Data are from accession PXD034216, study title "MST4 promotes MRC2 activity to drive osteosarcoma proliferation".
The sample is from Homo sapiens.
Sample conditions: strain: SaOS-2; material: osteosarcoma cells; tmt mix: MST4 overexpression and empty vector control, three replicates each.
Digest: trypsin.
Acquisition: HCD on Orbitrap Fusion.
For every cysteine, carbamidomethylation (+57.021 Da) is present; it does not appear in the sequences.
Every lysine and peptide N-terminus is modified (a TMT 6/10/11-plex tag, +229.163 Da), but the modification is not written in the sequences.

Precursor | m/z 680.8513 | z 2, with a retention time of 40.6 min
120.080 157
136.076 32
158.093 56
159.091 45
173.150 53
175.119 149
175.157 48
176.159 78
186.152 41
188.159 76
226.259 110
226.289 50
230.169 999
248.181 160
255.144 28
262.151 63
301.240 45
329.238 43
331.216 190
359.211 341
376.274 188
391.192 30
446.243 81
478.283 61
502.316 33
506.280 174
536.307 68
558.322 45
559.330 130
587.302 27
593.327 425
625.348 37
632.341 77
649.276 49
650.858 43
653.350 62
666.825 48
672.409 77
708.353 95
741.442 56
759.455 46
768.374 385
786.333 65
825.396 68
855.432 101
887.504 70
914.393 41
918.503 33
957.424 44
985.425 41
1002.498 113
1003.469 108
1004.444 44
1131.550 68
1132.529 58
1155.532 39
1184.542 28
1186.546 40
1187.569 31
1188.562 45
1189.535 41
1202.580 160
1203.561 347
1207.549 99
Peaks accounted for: 376.274 [y1 +K], 536.307 [y2 +C], 593.327 [y3 +G], 708.353 [y4 +D], 855.432 [y5 +F], 1002.498 [y6 +F], 359.211 [b1 +E], 506.280 [b2 +F], 653.350 [b3 +F], 768.374 [b4 +D], 825.396 [b5 +G], 985.425 [b6 +C], 331.216 [a1], 478.283 [a2], 625.348 [a3], 120.080 [F immonium], 230.169 [whole tag]
Ranking:
- EFFDGCK (confidence 0.99)
Mods: only the fixed ones; Elemental formula: C56[13C]8H95N11[15N]2O17S; Theoretical neutral mass: 1359.6899 Da; Precursor mass error: -1.3 ppm; Share of listed intensity explained: 52%; Bond coverage: 6 of 6; Protein's organism: Homo sapiens; Observed mass: 1359.688 Da; Stretches of unproven order: none